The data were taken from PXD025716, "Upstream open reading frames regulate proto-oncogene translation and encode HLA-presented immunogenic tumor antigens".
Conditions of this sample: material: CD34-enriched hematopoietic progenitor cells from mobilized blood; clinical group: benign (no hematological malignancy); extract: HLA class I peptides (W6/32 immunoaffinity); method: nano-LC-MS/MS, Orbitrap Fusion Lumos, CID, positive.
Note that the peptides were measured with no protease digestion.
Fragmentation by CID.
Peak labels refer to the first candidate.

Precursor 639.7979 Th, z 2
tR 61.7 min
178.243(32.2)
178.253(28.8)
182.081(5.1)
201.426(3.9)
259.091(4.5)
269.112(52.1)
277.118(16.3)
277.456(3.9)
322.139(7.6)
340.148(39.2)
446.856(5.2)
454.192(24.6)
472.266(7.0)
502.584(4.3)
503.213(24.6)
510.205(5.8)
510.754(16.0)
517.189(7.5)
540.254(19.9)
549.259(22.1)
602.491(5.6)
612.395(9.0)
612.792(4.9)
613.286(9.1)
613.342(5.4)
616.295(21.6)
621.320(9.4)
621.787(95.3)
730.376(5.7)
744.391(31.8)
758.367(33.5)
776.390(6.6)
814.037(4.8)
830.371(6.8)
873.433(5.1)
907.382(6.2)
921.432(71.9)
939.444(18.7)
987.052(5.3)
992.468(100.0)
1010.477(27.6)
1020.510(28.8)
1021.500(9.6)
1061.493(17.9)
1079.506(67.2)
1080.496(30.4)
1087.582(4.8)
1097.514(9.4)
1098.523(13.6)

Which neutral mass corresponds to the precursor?
Mass (neutral) 1277.581 Da, computed as (m/z − 1.00728) × 2.

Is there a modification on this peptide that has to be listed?
Negative.

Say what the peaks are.
182.081 y1 +Y, 269.112 y2 +S, 340.148 y3 +A, 503.213 y4 +Y, 616.295 y5 +L, 744.391 y6 +K, 873.433 y7 +E, 1020.510 y8 +F, 510.754 y8(2+), 259.091 b2 +EE, 939.444 b7, 1010.477 b8 +A, 1097.514 b9 +S, 549.259 b9(2+), 322.139 y3-18, 517.189 b4-18, 758.367 b6-18, 921.432 b7-18, 992.468 b8-18, 1079.506 b9-18, 1080.496 b9-17, 540.254 b9-18(2+), 277.118 internal EF

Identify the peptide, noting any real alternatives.
EEFEKLYASY 99%

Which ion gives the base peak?
Ion: b8-18. m/z: 992.468. Corresponds to the first 8 residues (EEFEKLYA), charge 1+ after loss of water.